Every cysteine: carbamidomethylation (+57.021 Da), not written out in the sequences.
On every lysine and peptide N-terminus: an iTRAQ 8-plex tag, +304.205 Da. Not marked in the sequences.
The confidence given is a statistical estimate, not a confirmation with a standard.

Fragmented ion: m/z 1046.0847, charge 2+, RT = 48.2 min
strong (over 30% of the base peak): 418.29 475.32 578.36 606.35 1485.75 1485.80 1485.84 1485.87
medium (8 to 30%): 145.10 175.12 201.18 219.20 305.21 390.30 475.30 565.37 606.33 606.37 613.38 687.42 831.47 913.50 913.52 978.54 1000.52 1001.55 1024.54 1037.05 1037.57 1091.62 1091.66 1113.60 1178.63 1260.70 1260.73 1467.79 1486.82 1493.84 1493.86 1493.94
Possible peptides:
  LGMPQFLSPEAQSLLR 99%
Modifications: only the fixed ones
Chemical formula: C87[13C]7H155N24[15N]O26S
Precursor mass error: +2.3 ppm
Explained intensity: 53%
Protein: Ribosomal protein S6 kinase (EIF1AX, A0ABI7VY58)
Taxon: Felis catus
Measured neutral mass: 2090.155 Da
Assignments: y1 (175.12), y6 (687.42), y8 (913.50), y9 (1000.52), y11 (1260.70), y13 (1485.80), b1 (418.29), b2 (475.32), b3 (606.35), b5 (831.47), b6 (978.54), b7 (1091.62), b8 (1178.63), y13-H2O (1467.79), a1 (390.30), a3 (578.36), precursor-NH3^2 (1037.57)

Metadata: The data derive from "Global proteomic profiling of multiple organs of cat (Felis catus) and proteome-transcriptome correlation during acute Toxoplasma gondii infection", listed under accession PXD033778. Species of origin: Felis catus. Recorded for this sample: time: 7 days post-infection. Protein cleavage by trypsin. Source instrument: TripleTOF 5600.